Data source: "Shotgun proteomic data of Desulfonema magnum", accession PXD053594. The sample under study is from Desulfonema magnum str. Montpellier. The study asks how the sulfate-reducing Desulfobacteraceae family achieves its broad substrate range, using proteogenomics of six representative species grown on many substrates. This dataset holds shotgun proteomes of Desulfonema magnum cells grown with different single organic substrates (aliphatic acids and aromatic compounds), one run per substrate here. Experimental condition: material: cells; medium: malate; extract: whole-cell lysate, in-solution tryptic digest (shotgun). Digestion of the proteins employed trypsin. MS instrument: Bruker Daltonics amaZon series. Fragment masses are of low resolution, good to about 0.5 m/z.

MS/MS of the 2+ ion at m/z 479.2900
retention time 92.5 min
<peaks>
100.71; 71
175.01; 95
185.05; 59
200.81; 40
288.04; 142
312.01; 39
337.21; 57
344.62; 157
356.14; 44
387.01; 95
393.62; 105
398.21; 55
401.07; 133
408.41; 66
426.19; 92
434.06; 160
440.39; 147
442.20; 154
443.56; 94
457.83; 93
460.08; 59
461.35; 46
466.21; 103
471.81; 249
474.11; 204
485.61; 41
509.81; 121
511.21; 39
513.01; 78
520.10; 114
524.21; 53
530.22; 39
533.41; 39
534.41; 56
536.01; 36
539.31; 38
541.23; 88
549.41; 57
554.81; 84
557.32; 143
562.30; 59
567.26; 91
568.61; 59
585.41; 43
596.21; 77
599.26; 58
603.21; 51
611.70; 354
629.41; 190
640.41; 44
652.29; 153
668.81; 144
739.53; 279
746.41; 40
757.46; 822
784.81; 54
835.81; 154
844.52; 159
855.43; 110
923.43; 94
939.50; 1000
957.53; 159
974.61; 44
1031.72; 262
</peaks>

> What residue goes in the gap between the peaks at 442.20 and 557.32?
The match is aspartate (D): gap 115.12, residue mass 115.03.

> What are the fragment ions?
175.01: y1
629.41: y5
757.46: y6
844.52: y7
442.20: b4
557.32: b5
739.53: y6-H2O
539.31: b5-H2O
652.29: b6-H2O

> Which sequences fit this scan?
ISQLDILR
Assignment confidence: confident, 99%

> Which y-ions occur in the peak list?
y1, y5, y6 and y7.